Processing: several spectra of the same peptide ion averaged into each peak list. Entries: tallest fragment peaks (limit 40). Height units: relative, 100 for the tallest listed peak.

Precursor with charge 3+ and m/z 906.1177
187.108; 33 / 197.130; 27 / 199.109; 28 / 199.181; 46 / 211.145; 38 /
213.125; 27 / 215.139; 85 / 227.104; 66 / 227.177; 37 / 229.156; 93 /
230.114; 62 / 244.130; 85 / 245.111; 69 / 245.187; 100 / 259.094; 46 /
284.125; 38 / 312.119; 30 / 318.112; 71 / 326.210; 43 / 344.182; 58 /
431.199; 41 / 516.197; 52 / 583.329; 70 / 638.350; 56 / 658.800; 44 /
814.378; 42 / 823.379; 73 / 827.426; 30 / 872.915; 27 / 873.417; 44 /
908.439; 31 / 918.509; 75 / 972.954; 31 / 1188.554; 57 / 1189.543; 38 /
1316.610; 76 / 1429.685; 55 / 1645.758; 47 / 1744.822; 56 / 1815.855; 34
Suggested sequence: MADLLDATHGYQLTDVAEEADVLLL, probability 0.90
Modified residues: none | Calculated monoisotopic mass: 2715.3313 Da | Backbone bonds with an ion: 10 of 24 | Protein's organism: Escherichia coli
Peaks accounted for: 245.187 y2 +LL, 318.112 b3 +MAD, 431.199 b4 +L, 1188.554 b11, 1316.610 b12 +Q, 658.800 b12^2, 1429.685 b13 +L, 1645.758 b15 +TD, 823.379 b15^2, 1744.822 b16 +V, 872.915 b16^2, 1815.855 b17 +A, 908.439 b17^2, 972.954 b18^2 +E, 227.177 y2-H2O, 814.378 b15-H2O^2, 873.417 b16^2 isotope, 1189.543 b11 isotope

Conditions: The sample is from Escherichia coli. Fragmentation mode: HCD.